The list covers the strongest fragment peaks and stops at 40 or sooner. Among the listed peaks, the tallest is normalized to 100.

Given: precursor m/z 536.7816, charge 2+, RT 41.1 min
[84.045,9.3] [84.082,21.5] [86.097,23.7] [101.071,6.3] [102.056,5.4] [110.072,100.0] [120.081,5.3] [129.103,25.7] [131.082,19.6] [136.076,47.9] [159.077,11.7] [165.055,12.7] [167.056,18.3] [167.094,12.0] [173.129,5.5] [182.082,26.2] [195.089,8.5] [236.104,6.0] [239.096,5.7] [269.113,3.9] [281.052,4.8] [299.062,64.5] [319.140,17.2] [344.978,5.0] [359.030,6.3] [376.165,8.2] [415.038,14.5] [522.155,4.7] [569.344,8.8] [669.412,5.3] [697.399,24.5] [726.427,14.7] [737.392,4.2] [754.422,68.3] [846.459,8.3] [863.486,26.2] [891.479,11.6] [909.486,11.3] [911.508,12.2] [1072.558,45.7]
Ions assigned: 182.08 (y(1)); 319.14 (y(2)); 376.17 (y(3)); 569.34 (b(5)); 697.40 (b(6)); 754.42 (b(7)); 891.48 (b(8)); 737.39 (b(7)-NH3); 726.43 (a(7)); 863.49 (a(8)); 1072.56 (parent); 167.09 (internal-GH-CO); 195.09 (internal-GH); 84.05 (Imm-E-H2O); 86.10 (Imm-L/I); 101.07 (Imm-Q); 102.06 (Imm-E); 110.07 (Imm-H); 136.08 (Imm-Y)
Plausible peptides:
1) RIGELQGHY, 99%
PTMs: none
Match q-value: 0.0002
Species: Homo sapiens
Observed mass: 1071.549 Da
Residues the ladder does not order: R1-L5

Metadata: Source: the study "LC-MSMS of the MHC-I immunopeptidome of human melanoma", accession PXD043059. The sample derives from Homo sapiens. The sample: extract: MHC class I immunoprecipitated peptides. No digest: the peptides were measured without adding a protease. Analysis was carried out on orbitrap.